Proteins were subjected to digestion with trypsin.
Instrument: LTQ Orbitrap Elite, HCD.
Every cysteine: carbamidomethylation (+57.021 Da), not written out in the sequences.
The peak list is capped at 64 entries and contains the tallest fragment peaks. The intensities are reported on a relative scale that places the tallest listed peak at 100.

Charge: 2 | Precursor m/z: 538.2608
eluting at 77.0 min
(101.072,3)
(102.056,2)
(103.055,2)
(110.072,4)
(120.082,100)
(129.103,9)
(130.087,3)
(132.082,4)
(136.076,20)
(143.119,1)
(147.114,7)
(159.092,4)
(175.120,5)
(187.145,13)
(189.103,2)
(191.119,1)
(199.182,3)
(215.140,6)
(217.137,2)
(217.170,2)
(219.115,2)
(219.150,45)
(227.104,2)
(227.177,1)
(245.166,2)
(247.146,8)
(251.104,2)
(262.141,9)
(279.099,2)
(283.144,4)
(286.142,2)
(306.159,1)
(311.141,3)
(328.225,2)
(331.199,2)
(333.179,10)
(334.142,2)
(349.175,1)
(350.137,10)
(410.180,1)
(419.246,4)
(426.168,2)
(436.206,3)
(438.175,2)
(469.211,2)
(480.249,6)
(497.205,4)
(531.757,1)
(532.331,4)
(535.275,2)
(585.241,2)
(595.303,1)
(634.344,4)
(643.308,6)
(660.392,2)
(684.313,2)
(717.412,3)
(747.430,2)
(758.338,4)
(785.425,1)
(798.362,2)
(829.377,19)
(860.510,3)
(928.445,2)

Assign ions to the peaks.
y1 at 147.114 | y2 at 262.141 | y3 at 333.179 | y4 at 480.249 | y5 at 643.308 | y6 at 758.338 | y7 at 829.377 | y8 at 928.445 | b2 at 247.146 | y1-18 at 129.103 | y1-17 at 130.087 | a2 at 219.150 | internal FA-28 at 191.119 | internal FA at 219.115 | internal DY-28 at 251.104 | internal DY at 279.099 | internal YF-28 at 283.144 | internal VAD at 286.142 | internal YF at 311.141 | internal FAD at 334.142 | internal ADY at 350.137 | internal DYF at 426.168 | internal ADYF at 497.205 | immonium F at 120.082 | immonium Y at 136.076

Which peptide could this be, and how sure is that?
FVADYFADK (0.99)
Another precursor seems to contribute: TLLIVVSSDK [z=2] - b2 at 215.140 | b3 at 328.225 | y3 at 349.175 | y4 at 436.206 | y5 at 535.275 | y6 at 634.344 | y7 at 747.430 | y8 at 860.510